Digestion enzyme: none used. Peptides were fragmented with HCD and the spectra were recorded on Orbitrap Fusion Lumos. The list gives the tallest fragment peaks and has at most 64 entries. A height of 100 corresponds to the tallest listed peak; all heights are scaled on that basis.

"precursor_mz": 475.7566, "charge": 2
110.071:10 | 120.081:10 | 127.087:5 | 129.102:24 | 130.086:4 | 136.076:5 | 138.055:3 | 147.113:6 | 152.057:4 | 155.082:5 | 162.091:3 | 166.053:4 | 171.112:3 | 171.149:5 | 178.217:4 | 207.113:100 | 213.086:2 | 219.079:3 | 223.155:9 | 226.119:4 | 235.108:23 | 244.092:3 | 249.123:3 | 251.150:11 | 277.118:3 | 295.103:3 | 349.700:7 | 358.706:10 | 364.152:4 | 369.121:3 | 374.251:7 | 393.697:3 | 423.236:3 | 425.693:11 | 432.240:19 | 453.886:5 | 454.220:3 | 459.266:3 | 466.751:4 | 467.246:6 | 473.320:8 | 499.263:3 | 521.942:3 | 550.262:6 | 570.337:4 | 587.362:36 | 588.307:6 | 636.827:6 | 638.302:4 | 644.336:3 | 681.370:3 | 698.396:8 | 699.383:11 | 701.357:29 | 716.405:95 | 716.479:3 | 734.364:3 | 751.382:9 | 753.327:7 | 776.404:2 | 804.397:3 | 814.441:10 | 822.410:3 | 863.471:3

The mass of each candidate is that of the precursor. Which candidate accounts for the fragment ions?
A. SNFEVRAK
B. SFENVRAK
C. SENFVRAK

SFENVRAK, listed as B.

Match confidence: 99%
Peaks accounted for: 120.08 imm F, 129.10 y1-H2O, 130.09 y1-NH3, 147.11 y1, 207.11 a2, 235.11 b2, 244.09 internal EN, 249.12 internal FE-CO, 277.12 internal FE, 349.70 y6-H2O++, 358.71 y6++, 364.15 b3, 374.25 y3, 393.70 b7-H2O++, 423.24 y7-H2O++, 432.24 y7++, 466.75 precursor-H2O++, 467.25 precursor-NH3++, 473.32 y4, 499.26 internal ENVR, 570.34 y5-NH3, 587.36 y5, 698.40 y6-H2O, 699.38 y6-NH3, 716.41 y6, 776.40 a7, 804.40 b7, 863.47 y7